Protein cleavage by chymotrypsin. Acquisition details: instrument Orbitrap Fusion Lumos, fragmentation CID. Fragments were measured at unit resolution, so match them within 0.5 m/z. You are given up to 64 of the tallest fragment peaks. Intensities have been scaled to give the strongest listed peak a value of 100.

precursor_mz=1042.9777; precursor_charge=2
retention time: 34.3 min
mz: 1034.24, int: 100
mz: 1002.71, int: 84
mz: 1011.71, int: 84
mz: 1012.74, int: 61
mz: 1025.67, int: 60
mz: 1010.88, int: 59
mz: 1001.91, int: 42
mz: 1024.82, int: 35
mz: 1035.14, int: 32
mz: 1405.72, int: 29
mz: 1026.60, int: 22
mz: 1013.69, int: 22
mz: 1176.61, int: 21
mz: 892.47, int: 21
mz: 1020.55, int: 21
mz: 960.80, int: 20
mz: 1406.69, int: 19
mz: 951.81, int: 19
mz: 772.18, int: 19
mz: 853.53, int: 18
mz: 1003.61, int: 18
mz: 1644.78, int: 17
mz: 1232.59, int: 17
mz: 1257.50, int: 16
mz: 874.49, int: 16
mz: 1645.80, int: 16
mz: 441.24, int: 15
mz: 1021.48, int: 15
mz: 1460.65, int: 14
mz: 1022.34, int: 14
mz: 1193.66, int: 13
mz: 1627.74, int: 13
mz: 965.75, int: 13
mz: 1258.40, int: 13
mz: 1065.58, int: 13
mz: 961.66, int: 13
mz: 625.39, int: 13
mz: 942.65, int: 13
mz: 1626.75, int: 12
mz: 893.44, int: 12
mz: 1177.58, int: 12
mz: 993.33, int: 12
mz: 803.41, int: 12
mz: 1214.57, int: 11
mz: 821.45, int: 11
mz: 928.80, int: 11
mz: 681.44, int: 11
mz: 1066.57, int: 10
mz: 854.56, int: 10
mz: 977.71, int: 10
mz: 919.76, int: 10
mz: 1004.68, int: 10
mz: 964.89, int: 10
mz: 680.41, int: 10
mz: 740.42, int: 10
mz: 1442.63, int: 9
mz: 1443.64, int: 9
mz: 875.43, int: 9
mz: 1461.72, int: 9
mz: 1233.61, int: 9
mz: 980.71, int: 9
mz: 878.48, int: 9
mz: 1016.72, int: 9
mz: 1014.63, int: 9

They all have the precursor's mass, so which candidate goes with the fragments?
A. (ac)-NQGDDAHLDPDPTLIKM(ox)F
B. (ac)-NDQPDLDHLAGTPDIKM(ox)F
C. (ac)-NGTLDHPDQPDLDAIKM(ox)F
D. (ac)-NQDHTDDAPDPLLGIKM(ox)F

Choose C, (ac)-NGTLDHPDQPDLDAIKM(ox)F.

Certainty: 99%
Fragment annotation:
y(3)	441.24
y(5)	625.39
b(6)	680.41
y(6)	740.42
y(13)^2+	772.18
y(7)	853.53
y(7) 13C	854.56
b(8)-H2O	874.49
b(8)	892.47
b(8) 13C	893.44
b(9)	1020.55
b(9) 13C	1021.48
p-H2O^2+	1034.24
y(9)	1065.58
y(9) 13C	1066.57
y(10)-NH3	1176.61
y(10)-NH3 13C	1177.58
y(10)	1193.66
b(11)-H2O	1214.57
b(11)	1232.59
b(11) 13C	1233.61
y(12)	1405.72
y(12) 13C	1406.69
b(13)-H2O	1442.63
b(13)	1460.65
b(13) 13C	1461.72
b(15)-H2O	1626.75
b(15)	1644.78
b(15) 13C	1645.80